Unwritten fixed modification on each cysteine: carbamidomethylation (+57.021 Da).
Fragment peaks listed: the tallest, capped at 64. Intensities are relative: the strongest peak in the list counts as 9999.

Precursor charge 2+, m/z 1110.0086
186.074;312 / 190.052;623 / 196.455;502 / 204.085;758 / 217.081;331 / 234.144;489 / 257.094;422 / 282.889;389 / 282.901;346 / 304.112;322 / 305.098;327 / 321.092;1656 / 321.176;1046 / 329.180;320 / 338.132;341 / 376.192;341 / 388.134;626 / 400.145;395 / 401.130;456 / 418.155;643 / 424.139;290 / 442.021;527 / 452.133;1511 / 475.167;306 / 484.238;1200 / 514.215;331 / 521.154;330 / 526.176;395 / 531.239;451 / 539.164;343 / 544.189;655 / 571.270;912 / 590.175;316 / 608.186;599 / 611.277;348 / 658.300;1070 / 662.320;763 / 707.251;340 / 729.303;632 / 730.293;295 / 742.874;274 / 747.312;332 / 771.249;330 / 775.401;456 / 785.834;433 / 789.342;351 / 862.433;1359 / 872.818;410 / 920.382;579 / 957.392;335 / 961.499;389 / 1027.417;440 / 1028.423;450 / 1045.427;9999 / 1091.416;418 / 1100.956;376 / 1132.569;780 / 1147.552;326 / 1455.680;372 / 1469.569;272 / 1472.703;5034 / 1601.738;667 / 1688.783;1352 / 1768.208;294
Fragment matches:
304.11 → b3
329.18 → TNL internal
376.19 → y3
400.15 → b4-H2O
401.13 → b4-NH3
418.16 → b4
514.22 → b5-NH3
531.24 → b5
611.28 → PNEGNV internal
662.32 → y6
729.30 → b7-H2O
730.29 → b7-NH3
747.31 → b7
775.40 → y7
862.43 → y8
961.50 → y9
1132.57 → y11
1455.68 → y14-NH3
1472.70 → y14
1601.74 → y15
1688.78 → y16
Call: SDTNLSEPNEGNVSLTNANSR, 0.99
Modifications: none
Theoretical neutral mass: 2218.0098 Da
Precursor mass error: -3.2 ppm
Intensity explained: 33%
Cleavages seen: 11 of 20
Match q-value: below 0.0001
Taxon: Sparus aurata
Precursor neutral mass: 2218.003 Da
Order taken from the database: S1-T3, P8-E10, G11-N12, T16-A18, N19-R21

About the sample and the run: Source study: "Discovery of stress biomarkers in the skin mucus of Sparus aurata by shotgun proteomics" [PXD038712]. The sample was prepared from Sparus aurata. Digestion: trypsin. What were the spectra measured on? Q Exactive.